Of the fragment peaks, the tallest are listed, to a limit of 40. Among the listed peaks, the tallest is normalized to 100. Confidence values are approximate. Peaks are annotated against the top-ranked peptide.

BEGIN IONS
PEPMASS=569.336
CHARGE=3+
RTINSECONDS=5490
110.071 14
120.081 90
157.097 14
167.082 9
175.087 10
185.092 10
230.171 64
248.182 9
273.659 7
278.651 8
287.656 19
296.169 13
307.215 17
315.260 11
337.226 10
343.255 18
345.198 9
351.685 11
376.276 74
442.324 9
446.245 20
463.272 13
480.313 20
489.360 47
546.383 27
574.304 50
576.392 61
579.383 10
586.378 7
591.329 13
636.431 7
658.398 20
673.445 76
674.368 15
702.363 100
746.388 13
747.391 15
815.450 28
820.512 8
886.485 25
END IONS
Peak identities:
| m/z | ion |
|---|---|
| 376.276 | y1 |
| 489.360 | y2 |
| 576.392 | y3 |
| 673.445 | y4 |
| 337.226 | y4^2 |
| 820.512 | y5 |
| 345.198 | b1 |
| 446.245 | b2 |
| 574.304 | b3 |
| 702.363 | b4 |
| 815.450 | b5 |
| 886.485 | b6 |
| 674.368 | a4 |
| 157.097 | internal-PS-28 |
| 167.082 | internal-PS-18 |
| 185.092 | internal-PS |
| 120.081 | immonium F |
| 230.171 | intact tag |
Putative IDs:
#1 [TMT6plex]-DTQQLAFPSLK[TMT6plex] | secure
Bonds covered: 10 of 10

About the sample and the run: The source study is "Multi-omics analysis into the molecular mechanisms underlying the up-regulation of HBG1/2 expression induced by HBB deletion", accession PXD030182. Sample species: Homo sapiens. The study asks how homozygous knockout of HBB in the human erythroid progenitor cell line HUDEP2 leads to up-regulation of HBG1/2 (fetal globin). Wild-type and HBB-knockout cells (three biological replicates each) were compared by ATAC-seq, RNA-seq, TMT-labelled proteomics and TiO2-enriched phosphoproteomics. The protease used was trypsin. Setup: LTQ Orbitrap, HCD.